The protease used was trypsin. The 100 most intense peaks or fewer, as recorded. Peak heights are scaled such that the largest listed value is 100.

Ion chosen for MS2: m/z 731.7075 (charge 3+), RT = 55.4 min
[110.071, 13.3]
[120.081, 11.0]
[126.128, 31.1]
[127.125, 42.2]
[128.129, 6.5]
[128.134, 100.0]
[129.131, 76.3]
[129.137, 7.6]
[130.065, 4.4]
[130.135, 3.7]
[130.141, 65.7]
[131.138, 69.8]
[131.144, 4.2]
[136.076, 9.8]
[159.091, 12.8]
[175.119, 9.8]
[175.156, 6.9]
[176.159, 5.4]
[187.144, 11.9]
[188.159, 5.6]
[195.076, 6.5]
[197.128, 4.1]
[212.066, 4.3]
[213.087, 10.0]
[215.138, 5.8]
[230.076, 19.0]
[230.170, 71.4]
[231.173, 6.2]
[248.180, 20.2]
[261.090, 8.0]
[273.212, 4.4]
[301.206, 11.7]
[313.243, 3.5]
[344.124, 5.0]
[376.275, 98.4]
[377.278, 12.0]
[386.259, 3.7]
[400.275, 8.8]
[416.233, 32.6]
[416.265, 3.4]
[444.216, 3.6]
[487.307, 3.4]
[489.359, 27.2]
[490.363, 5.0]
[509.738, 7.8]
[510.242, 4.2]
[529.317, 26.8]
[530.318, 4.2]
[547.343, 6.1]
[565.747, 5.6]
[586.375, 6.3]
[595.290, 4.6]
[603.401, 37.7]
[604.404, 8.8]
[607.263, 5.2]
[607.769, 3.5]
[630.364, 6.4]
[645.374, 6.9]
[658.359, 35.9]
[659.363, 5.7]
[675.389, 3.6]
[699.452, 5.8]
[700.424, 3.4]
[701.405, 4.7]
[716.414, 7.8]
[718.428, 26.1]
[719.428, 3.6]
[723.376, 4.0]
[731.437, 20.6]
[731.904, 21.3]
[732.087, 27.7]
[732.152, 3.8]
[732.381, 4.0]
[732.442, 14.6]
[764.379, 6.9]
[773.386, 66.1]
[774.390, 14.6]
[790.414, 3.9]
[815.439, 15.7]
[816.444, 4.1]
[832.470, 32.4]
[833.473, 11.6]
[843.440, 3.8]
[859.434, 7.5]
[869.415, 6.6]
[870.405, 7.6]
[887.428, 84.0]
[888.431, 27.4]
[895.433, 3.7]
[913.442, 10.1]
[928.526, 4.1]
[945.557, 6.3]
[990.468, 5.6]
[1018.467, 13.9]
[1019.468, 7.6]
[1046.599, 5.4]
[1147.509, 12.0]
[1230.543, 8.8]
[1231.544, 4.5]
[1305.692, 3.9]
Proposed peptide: [TMT6plex]-ADLEDNMETLNDNLK[TMT6plex], probability 0.99
Modified residues: a TMT 6/10/11-plex tag on the N-terminus and a TMT 6/10/11-plex tag on K15 | Elemental formula: C86[13C]8H155N21[15N]2O34S | Calculated mass: 2192.1037 Da | Precursor error: -1.4 ppm | Share of listed intensity explained: 78% | Backbone bonds with an ion: 14 of 14 | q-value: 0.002 | Residues the ladder does not order: none
Matched peaks: tag reporter (126.128) | tag reporter (127.125) | tag reporter (128.129) | tag reporter (128.134) | tag reporter (129.131) | tag reporter (129.137) | tag reporter (130.135) | tag reporter (130.141) | tag reporter (131.138) | tag reporter (131.144) | internal-TL-CO (187.144) | internal-TL-H2O (197.128) | internal-TL (215.138) | internal-DN (230.076) | whole tag (230.170) | whole tag M+1 (231.173) | internal-ME (261.090) | a1 (273.212) | b1 (301.206) | y1 (376.275) | y1 M+1 (377.278) | b2 (416.233) | y2 (489.359) | y2 M+1 (490.363) | b3 (529.317) | b3 M+1 (530.318) | y3-NH3 (586.375) | y3 (603.401) | y3 M+1 (604.404) | a4 (630.364) | b4 (658.359) | b4 M+1 (659.363) | y4-H2O (700.424) | y4-NH3 (701.405) | y4 (718.428) | y4 M+1 (719.428) | b5 (773.386) | b5 M+1 (774.390) | y5-NH3 (815.439) | y5-NH3 M+1 (816.444) | y5 (832.470) | y5 M+1 (833.473) | a6 (859.434) | b6-H2O (869.415) | b6-NH3 (870.405) | b6 (887.428) | b6 M+1 (888.431) | y6-NH3 (928.526) | y6 (945.557) | a7 (990.468) | b7 (1018.467) | b7 M+1 (1019.468) | y7 (1046.599) | b8 (1147.509) | b9-H2O (1230.543) | b9-H2O M+1 (1231.544)